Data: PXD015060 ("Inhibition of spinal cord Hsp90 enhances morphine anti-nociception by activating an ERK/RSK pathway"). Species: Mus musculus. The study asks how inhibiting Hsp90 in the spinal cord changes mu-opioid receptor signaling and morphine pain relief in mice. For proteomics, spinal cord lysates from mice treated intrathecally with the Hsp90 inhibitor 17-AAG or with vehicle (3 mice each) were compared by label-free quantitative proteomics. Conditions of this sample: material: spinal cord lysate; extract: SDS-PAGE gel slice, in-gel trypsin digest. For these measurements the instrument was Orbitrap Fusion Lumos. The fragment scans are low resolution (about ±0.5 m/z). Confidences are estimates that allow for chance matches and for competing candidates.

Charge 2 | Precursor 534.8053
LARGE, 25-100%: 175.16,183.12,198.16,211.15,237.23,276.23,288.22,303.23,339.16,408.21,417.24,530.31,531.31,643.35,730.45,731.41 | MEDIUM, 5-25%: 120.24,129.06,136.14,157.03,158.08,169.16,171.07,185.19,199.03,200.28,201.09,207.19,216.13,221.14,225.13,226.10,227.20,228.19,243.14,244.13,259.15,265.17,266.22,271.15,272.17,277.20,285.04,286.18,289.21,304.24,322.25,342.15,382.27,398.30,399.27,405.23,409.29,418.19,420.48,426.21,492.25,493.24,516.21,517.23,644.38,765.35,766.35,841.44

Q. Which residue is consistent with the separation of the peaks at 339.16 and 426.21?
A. Gap: 87.05 | Match: serine (S) | Residue mass: 87.03

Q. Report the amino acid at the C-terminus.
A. R (arginine).

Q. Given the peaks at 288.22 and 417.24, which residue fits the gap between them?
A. The gap comes to 129.02. The residue that fits is glutamate (E), residue mass 129.04.

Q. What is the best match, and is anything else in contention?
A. [-17.0265]-QVQSLLELR
Assignment confidence: 0.99

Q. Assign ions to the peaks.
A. 158.08 y1-NH3; 175.16 y1; 183.12 a2; 211.15 b2; 271.15 y2-NH3; 288.22 y2; 322.25 y5^2 or b3-NH3; 339.16 b3; 399.27 y3-H2O; 408.21 b4-H2O; 409.29 b4-H2O isotope; 417.24 y3; 418.19 y3 isotope; 426.21 b4; 530.31 y4; 531.31 y4 isotope; 643.35 y5; 644.38 y5 isotope; 730.45 y6; 731.41 y6 isotope; 841.44 y7-NH3

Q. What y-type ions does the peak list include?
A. y1, y2, y3, y4, y5 and y6.